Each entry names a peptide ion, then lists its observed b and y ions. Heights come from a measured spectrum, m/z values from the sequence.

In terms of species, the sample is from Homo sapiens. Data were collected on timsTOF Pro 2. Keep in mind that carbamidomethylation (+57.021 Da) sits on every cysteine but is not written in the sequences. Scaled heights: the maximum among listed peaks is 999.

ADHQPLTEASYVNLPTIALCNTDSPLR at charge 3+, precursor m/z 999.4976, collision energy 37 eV
385.26	479	y3
446.71	489	b8(2+)
452.19	458	b4
472.29	114	y4
481.72	104	y8(2+)
525.75	114	b10(2+)
538.26	375	y9(2+)
587.31	645	y5
607.28	281	b11(2+)
630.32	250	y11(2+)
656.81	708	b12(2+)
688.36	510	y6
713.83	624	b13(2+)
729.37	780	y13(2+)
763.37	572	b7
770.38	999	b14(2+)
785.92	312	y14(2+)
802.41	104	y7
818.90	104	b15(2+)
842.94	260	y15(2+)
892.47	219	y16(2+)
925.97	791	b17(2+)
961.49	270	b18(2+)
962.44	239	y8
963.45	416	b9
1018.03	500	b19(2+)
1050.49	354	b10
1053.04	239	y19(2+)
1075.52	427	y9
1146.56	552	y10
1213.55	229	b11
1259.64	104	y11
1306.62	500	b24(2+)
1312.62	416	b12
1360.69	104	y12
1426.66	104	b13
1457.74	489	y13
1539.74	510	b14

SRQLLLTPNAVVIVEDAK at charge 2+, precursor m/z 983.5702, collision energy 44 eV
333.18	333	y3
462.22	424	y4
561.29	787	y5
598.37	318	b5
674.37	999	y6
711.45	651	b6
773.44	711	y7
812.50	999	b7
1094.63	666	b10
1154.64	484	y11
1193.70	666	b11
1292.77	469	b12
1368.77	151	y13
1405.85	182	b13
1504.92	848	b14
1633.96	166	b15

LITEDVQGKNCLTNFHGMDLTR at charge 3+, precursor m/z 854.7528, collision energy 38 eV
227.18	921	b2
328.22	285	b3
389.25	311	y3
415.20	714	y7(2+)
457.27	311	b4
488.74	934	y8(2+)
504.28	636	y4
545.76	779	y9(2+)
572.29	311	b5
596.28	389	y10(2+)
629.81	688	b11(2+)
635.32	363	y5
652.82	376	y11(2+)
671.36	311	b6
686.35	169	b12(2+)
692.34	493	y6
789.86	130	y13(2+)
799.42	324	b7
829.40	571	y7
853.91	324	y14(2+)
856.44	311	b8
867.43	999	b15(2+)
882.42	532	y15(2+)
935.96	130	b16(2+)
946.45	882	y16(2+)
976.47	350	y8
995.98	558	y17(2+)
1053.50	882	y18(2+)
1087.50	843	b19(2+)
1090.51	791	y9
1118.02	636	y19(2+)
1168.54	791	y20(2+)
1191.56	363	y10
1194.57	260	b21(2+)
1225.08	753	y21(2+)
1258.61	143	b11
1472.74	130	b13
1578.72	324	y13

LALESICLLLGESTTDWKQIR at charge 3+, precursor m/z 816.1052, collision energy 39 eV
288.20	216	y2
298.21	333	b3
416.26	378	y3
423.24	702	y6(2+)
427.26	999	b4
514.29	279	b5
524.28	324	y8(2+)
544.36	387	y4
567.80	261	y9(2+)
627.37	279	b6
632.32	297	y10(2+)
660.83	630	y11(2+)
717.37	513	y12(2+)
730.44	810	y5
773.91	387	y13(2+)
787.40	216	b7
830.46	441	y14(2+)
845.46	450	y6
900.49	531	b8
910.47	504	y15(2+)
946.51	531	y7
967.01	531	y16(2+)
1010.53	531	y17(2+)
1047.56	450	y8
1075.05	414	y18(2+)
1080.06	90	b19(2+)
1131.59	369	y19(2+)
1134.59	486	y9
1136.60	225	b20(2+)
1167.11	108	y20(2+)
1263.63	198	y10
1320.65	495	y11
1433.74	387	y12
1546.82	423	y13
1659.91	333	y14

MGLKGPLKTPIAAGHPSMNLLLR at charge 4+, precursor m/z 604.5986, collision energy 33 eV
302.15	493	b3
380.23	120	y6(2+)
401.29	541	y3
413.25	325	b8(2+)
430.25	241	b4
463.78	505	b9(2+)
487.27	626	b5
514.37	433	y4
540.80	289	y9(2+)
569.31	710	y10(2+)
584.32	169	b6
604.37	120	b12(2+)
604.83	156	y11(2+)
628.41	566	y5
640.35	879	y12(2+)
696.89	578	y13(2+)
697.41	265	b7
745.42	614	y14(2+)
759.45	373	y6
825.50	457	b8
846.49	518	y7
894.49	132	b18(2+)
926.55	144	b9
943.54	999	y8
1080.60	337	y9
1137.62	457	y10
1208.66	241	y11
1489.83	120	y14

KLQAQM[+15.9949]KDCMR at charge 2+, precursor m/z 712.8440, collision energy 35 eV
370.24	528	b3
441.28	999	b4
466.19	698	y3
581.22	716	y4
709.31	396	y5
856.35	509	y6
984.41	207	y7
1055.44	716	y8
1119.53	396	b9

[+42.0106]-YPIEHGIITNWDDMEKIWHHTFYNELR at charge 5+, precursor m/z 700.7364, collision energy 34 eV
288.20	904	y2
347.68	635	y5(2+)
417.25	162	y3
531.29	149	y4
540.27	999	y8(2+)
608.80	324	y9(2+)
694.35	783	y5
701.84	702	y10(2+)
739.34	675	b6
758.38	661	y11(2+)
798.87	324	b13(2+)
822.43	338	y12(2+)
841.42	810	y6
852.43	149	b7
886.95	607	y13(2+)
942.47	918	y7
952.47	580	y14(2+)
1009.98	310	y15(2+)
1049.50	310	b17(2+)
1067.49	554	y16(2+)
1079.53	851	y8
1142.54	135	b18(2+)
1160.53	310	y17(2+)
1216.59	378	y9
1217.56	526	y18(2+)
1268.08	999	y19(2+)
1402.67	324	y10
1403.66	702	b22(2+)
1515.75	149	y11

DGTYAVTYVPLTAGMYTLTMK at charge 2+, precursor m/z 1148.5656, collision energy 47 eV
274.10	135	b3
278.15	61	y2
379.20	61	y3
437.17	454	b4
492.29	270	y4
508.20	496	b5
593.33	178	y5
607.27	741	b6
708.32	521	b7
871.38	515	b8
944.46	251	y8
970.45	429	b9
1015.50	392	y9
1180.59	257	b11
1281.64	80	b12
1326.68	999	y12
1409.69	135	b14
1425.75	67	y13
1588.81	343	y14
1689.86	245	y15

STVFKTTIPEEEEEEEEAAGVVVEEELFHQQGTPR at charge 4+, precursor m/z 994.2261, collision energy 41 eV
288.16	329	b3
373.22	684	y3
430.24	602	y4
558.30	725	y5
563.32	630	b5
606.81	753	y10(2+)
664.37	438	b6
681.84	137	b12(2+)
686.36	383	y6
765.41	287	b7
785.39	999	y13(2+)
810.89	205	b14(2+)
823.42	287	y7
834.92	794	y14(2+)
878.50	985	b8
884.45	452	y15(2+)
912.97	287	y16(2+)
948.48	383	y17(2+)
970.49	370	y8
975.55	807	b9
984.00	985	y18(2+)
1004.45	780	b17(2+)
1039.97	342	b18(2+)
1048.52	958	y19(2+)
1075.49	698	b19(2+)
1104.59	164	b10
1113.05	684	y20(2+)
1177.57	958	y21(2+)
1233.64	383	b11
1242.09	684	y22(2+)
1306.61	178	y23(2+)
1362.68	465	b12
1371.13	383	y24(2+)
1470.70	287	y12